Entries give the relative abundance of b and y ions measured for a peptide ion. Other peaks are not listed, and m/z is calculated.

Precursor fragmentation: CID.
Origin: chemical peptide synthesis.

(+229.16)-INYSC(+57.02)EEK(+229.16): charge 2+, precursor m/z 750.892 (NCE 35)
343.254	34	b1
376.276	40	y1
457.297	39	b2
505.318	45	y2
620.361	33	b3
634.361	15	y3
707.393	29	b4
794.392	23	y4
867.423	12	b5
881.424	70	y5
996.466	43	b6
1044.487	36	y6
1125.508	40	b7
1158.530	100	y7

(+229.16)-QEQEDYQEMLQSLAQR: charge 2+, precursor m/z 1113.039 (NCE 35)
358.229	9	b1
374.215	4	y3
487.271	18	b2
574.331	12	y5
615.330	12	b3
683.843	3	y11(2+)
702.389	8	y6
744.373	16	b4
815.473	15	y7
859.399	100	b5
934.428	2	y15(2+)
946.514	29	y8
1022.463	17	b6
1075.556	17	y9
1150.521	17	b7
1203.615	12	y10
1279.564	26	b8
1366.678	89	y11
1410.604	18	b9
1481.705	20	y12
1523.689	13	b10
1610.748	9	y13
1651.747	12	b11
1738.807	12	y14
1851.863	3	b13
1867.849	10	y15
1922.900	3	b14

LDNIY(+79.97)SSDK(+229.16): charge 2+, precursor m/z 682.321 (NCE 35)
229.118	3	b2
343.161	19	b3
376.276	33	y1
454.702	2	y5(2+)
456.245	14	b4
491.303	21	y2
511.244	11	y6(2+)
568.265	40	y7(2+)
578.335	28	y3
625.779	14	y8(2+)
665.367	85	y4
699.275	22	b5
786.307	7	b6
873.339	6	b7
908.396	100	y5
988.366	15	b8
1021.480	13	y6
1135.523	3	y7

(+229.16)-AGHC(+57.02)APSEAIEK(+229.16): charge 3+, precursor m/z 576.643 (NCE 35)
248.147	4	b3(2+)
301.207	2	b1
309.705	2	y3(2+)
328.163	17	b4(2+)
345.223	1	y4(2+)
358.229	4	b2
363.681	32	b5(2+)
376.276	30	y1
412.208	3	b6(2+)
455.724	7	b7(2+)
495.288	14	b3
501.787	53	y7(2+)
505.318	95	y2
520.245	34	b8(2+)
537.306	10	y8(2+)
555.764	100	b9(2+)
612.306	48	b10(2+)
617.321	4	y9(2+)
618.402	49	y3
655.318	11	b4
676.827	30	b11(2+)
685.850	2	y10(2+)
689.440	32	y4
726.355	73	b5
818.482	10	y5
905.514	5	y6
1002.567	19	y7
1073.604	1	y8

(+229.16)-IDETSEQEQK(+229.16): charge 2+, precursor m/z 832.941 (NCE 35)
343.254	26	b1
376.276	26	y1
458.281	100	b2
504.334	44	y2
587.324	43	b3
604.304	2	y8(2+)
633.377	22	y3
661.817	16	y9(2+)
688.371	22	b4
761.435	48	y4
775.404	17	b5
890.478	20	y5
904.446	42	b6
977.510	42	y6
1032.505	32	b7
1078.558	59	y7
1161.547	47	b8
1207.600	93	y8
1289.606	35	b9
1322.627	61	y9

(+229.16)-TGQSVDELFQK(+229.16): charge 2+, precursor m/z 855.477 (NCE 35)
331.218	7	b1
376.276	17	y1
388.239	5	b2
504.334	20	y2
516.298	17	b3
603.330	14	b4
651.403	30	y3
702.398	14	b5
764.487	30	y4
817.425	100	b6
893.529	79	y5
946.468	29	b7
1008.556	25	y6
1059.552	23	b8
1107.625	11	y7
1194.657	23	y8
1206.620	19	b9
1322.715	4	y9
1334.679	19	b10
1379.737	18	y10

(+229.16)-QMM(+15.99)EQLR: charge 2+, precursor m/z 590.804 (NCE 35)
175.119	16	y1
288.203	7	y2
358.229	53	b1
416.262	100	y3
489.269	37	b2
545.304	21	y4
636.305	26	b3
692.340	7	y5
765.347	53	b4
823.380	30	y6
893.406	44	b5
1006.490	40	b6

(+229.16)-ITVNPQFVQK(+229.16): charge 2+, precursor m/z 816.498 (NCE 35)
343.254	16	b1
376.276	13	y1
444.302	23	b2
488.295	2	y6(2+)
504.334	21	y2
543.370	26	b3
603.403	16	y3
657.413	67	b4
750.471	17	y4
754.466	3	b5
878.530	5	y5
882.525	10	b6
975.582	100	y6
1029.593	15	b7
1089.625	55	y7
1128.661	18	b8
1188.694	17	y8
1256.720	12	b9
1289.741	41	y9

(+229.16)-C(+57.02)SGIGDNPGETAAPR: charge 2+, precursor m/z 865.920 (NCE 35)
272.172	2	y2
390.201	7	b1
414.246	1	y4
477.233	5	b2
515.294	14	y5
534.254	11	b3
644.336	1	y6
647.338	13	b4
701.358	4	y7
704.360	5	b5
798.410	22	y8
819.387	100	b6
912.453	100	y9
933.430	24	b7
1027.480	4	y10
1084.502	18	y11
1087.504	3	b9
1197.586	3	y12
1216.547	12	b10
1254.607	7	y13
1317.594	2	b11
1341.639	11	y14
1388.631	5	b12
1459.668	9	b13
1556.721	1	b14

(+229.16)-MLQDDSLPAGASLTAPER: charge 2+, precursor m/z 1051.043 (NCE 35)
361.211	13	b1
401.214	10	y3
451.241	2	y9(2+)
472.251	7	y4
474.295	17	b2
573.299	7	y5
602.353	11	b3
686.383	4	y6
717.380	61	b4
750.370	4	y15(2+)
773.415	12	y7
814.400	6	y16(2+)
832.407	88	b5
844.452	6	y8
901.474	20	y9
919.439	30	b6
972.511	8	y10
1032.523	68	b7
1069.564	88	y11
1129.576	3	b8
1182.648	11	y12
1200.613	8	b9
1257.635	2	b10
1269.680	100	y13
1328.672	6	b11
1384.707	58	y14
1415.704	3	b12
1499.734	16	y15
1528.788	4	b13
1627.792	11	y16
1629.836	2	b14
1700.873	4	b15
1740.876	14	y17
1926.968	6	b17

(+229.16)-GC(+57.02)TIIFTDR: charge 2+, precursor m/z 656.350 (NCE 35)
287.192	3	b1
290.146	2	y2
391.194	3	y3
447.222	9	b2
538.262	10	y4
548.270	16	b3
651.346	7	y5
661.354	22	b4
764.430	8	y6
774.438	62	b5
865.478	9	y7
921.507	28	b6
1022.554	9	b7
1025.508	8	y8
1137.581	100	b8